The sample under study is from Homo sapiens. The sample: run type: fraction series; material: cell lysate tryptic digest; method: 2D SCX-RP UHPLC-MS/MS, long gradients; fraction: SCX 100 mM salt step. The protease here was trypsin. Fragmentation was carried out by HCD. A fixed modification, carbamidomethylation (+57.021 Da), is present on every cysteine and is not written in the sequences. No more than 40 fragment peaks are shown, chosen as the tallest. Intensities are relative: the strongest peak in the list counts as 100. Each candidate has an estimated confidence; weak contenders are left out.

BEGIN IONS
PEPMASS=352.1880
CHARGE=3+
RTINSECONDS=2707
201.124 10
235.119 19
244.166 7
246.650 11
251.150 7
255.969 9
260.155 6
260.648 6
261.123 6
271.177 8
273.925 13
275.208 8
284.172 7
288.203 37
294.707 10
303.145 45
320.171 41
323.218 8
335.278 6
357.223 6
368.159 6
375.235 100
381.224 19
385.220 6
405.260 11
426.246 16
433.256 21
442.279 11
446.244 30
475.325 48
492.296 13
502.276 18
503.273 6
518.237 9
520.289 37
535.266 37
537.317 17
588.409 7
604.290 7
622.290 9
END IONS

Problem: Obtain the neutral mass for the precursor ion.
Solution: Taking the proton mass 1.00728 off the m/z and then multiplying by 3 gives 1053.542 Da.

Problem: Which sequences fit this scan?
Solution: YRLSCSLR
Estimated probability: 99%
Close rivals: nothing close

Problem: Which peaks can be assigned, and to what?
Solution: internal LS (201.12); b4 2+ (260.65); y2-NH3 (271.18); y2 (288.20); b2-NH3 (303.15); b2 (320.17); y3-H2O (357.22); y3 (375.24); a3 (405.26); b3 (433.26); y7 2+ (446.24); a4 (492.30); b4-H2O (502.28); y4-NH3 (518.24); b4 (520.29); y4 (535.27); y5-H2O (604.29)